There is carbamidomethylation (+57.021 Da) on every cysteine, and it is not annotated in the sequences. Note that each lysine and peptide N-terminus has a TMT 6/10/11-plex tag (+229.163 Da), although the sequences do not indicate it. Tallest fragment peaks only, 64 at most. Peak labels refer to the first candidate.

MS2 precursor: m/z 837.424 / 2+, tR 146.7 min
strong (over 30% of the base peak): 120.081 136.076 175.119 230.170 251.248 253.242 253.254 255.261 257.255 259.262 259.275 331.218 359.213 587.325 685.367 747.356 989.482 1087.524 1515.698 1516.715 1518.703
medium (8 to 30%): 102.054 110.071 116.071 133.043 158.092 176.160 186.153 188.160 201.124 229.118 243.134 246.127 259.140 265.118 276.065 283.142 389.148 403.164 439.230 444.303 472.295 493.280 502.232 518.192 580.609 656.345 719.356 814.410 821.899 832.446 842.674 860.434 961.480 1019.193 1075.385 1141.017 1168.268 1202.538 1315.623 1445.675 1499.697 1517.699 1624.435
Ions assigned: {"175.119": "y1 +R", "439.230": "y3 +YT", "685.367": "y5 +VF", "814.410": "y6 +E", "1087.524": "y8 +CI", "359.213": "b1 +E", "472.295": "b2 +L", "587.325": "b3 +D", "747.356": "b4 +C", "860.434": "b5 +I", "989.482": "b6 +E", "158.092": "y1-17", "259.140": "y2-17", "331.218": "a1", "444.303": "a2", "719.356": "a4", "832.446": "a5", "961.480": "a6", "389.148": "int. LDC", "403.164": "int. CIE", "502.232": "int. LDCI", "518.192": "int. DCIE", "102.054": "imm(E)", "120.081": "imm(F)", "133.043": "imm(C(cam))", "136.076": "imm(Y)", "230.170": "intact tag"}
Best hit: ELDCIEVFYTR
How sure: 99%
Modifications: only the fixed ones
Formula: C72[13C]4H117N16[15N]O23S
Intensity explained: 47%
Bonds covered: 8 of 10
Source protein: Protein ABHD13 (MGAL_10B031249, A0A8B6H247)
Residues: 62-72
Order not fixed by the main ion series: V7-F8, Y9-T10

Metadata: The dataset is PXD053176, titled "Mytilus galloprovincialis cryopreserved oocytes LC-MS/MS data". The biological source of the sample is Mytilus galloprovincialis. Experimental condition: material: oocytes; multiplexed conditions: seawater control, DMSO 1.5 M, ethylene glycol 1.5 M, each cryoprotectant with flash freezing or monitored slow freezing; fraction: 3. For digestion, trypsin was used. Analysis was carried out on LTQ Orbitrap Elite.